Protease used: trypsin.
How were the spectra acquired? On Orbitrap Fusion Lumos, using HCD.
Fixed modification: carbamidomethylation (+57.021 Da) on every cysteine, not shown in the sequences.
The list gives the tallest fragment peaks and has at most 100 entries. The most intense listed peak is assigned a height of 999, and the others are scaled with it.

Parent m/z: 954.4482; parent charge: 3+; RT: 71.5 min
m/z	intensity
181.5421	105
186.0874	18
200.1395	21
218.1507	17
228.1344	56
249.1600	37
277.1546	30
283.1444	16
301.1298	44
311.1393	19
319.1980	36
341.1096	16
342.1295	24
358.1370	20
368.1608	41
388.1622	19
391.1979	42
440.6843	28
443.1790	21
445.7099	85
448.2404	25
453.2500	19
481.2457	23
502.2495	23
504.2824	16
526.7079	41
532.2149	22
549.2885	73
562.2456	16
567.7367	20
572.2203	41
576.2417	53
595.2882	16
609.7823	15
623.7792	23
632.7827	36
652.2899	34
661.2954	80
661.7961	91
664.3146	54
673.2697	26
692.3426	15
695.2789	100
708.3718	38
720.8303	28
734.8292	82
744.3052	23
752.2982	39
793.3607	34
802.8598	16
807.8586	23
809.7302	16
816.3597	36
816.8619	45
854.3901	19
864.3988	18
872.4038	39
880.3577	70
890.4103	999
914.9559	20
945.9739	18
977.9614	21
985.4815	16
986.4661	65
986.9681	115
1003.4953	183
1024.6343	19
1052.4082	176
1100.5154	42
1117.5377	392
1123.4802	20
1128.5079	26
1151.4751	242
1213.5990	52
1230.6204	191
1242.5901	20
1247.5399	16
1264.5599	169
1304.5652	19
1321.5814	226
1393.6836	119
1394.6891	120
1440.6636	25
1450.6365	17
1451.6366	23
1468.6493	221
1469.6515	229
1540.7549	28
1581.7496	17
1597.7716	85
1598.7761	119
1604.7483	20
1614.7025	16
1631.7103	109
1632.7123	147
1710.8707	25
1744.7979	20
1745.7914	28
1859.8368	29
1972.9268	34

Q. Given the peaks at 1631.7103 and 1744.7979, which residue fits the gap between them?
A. Observed difference: 113.0876. Matching residue: leucine or isoleucine (L/I). Residue mass: 113.0841.

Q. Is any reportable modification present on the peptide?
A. Negative.

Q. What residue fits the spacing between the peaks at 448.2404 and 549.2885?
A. The spacing comes out at 101.0481. That corresponds to threonine (T), residue mass 101.0477.

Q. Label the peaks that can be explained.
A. 890.4103 is y8, 1117.5377 is y10, 1151.4751 is b11, 1469.6515 is b14 iso1, 1321.5814 is b13, 1468.6493 is b14, 1230.6204 is y11, 1003.4953 is y9, 1052.4082 is b10, 1264.5599 is b12, 1632.7123 is b15 iso1, 1394.6891 is y12 iso1, 1598.7761 is y14 iso1, 1393.6836 is y12, 986.9681 is b18^2 iso1, 1631.7103 is b15, 695.2789 is b6, 661.7961 is b13^2 iso1, 445.7099 is y8^2, 1597.7716 is y14, 734.8292 is b14^2, 661.2954 is b13^2, 549.2885 is y5, 880.3577 is b8, 986.4661 is b18^2, 228.1344 is int IN, 664.3146 is y6, 576.2417 is b11^2, 1213.5990 is y11-NH3, 816.8619 is b15^2 iso1, 301.1298 is b2, 1100.5154 is y10-NH3, 391.1979 is int YIN, 368.1608 is int GFY, 526.7079 is b10^2, 572.2203 is int PEDTE, 872.4038 is y8-H2O, 752.2982 is b7, 249.1600 is int YI-CO, 632.7827 is b12^2, 816.3597 is b15^2, 319.1980 is y3, 793.3607 is y7, 652.2899 is b13-H2O^2, 277.1546 is int YI, 1745.7914 is b16 iso1, 1540.7549 is y13, 440.6843 is b8^2, 673.2697 is int PEDTET, 1710.8707 is y15, 448.2404 is y4, 1440.6636 is a14, 342.1295 is int PED, 502.2495 is y9^2, 623.7792 is b12-H2O^2, 481.2457 is int LGFY, 1451.6366 is b14-NH3, 532.2149 is b5, 200.1395 is y2-H2O, 443.1790 is int PEDT, 977.9614 is b18-NH3^2, 1744.7979 is b16, 358.1370 is int GQGD, 1123.4802 is a11, 1304.5652 is b13-NH3, 388.1622 is b3, 311.1393 is int FY, 186.0874 is int GQ, 1450.6365 is b14-H2O, 218.1507 is y2, 1247.5399 is b12-NH3, 985.4815 is y9-H2O, 283.1444 is int FY-CO, 504.2824 is int YINL

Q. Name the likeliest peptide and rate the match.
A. HYSSGYGQGDVLGFYINLPEDTETAK (99%)

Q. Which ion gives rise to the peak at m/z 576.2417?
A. m/z 576.2417 is due to b11^2, that is, the first 11 residues (HYSSGYGQGDV), charge 2+.

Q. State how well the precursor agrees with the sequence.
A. The expected m/z is 954.4470, making the error +1.3 ppm.

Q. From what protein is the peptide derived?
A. Set1/Ash2 histone methyltransferase complex subunit ASH2 (ASH2L, Q9UBL3), residues 475 to 500.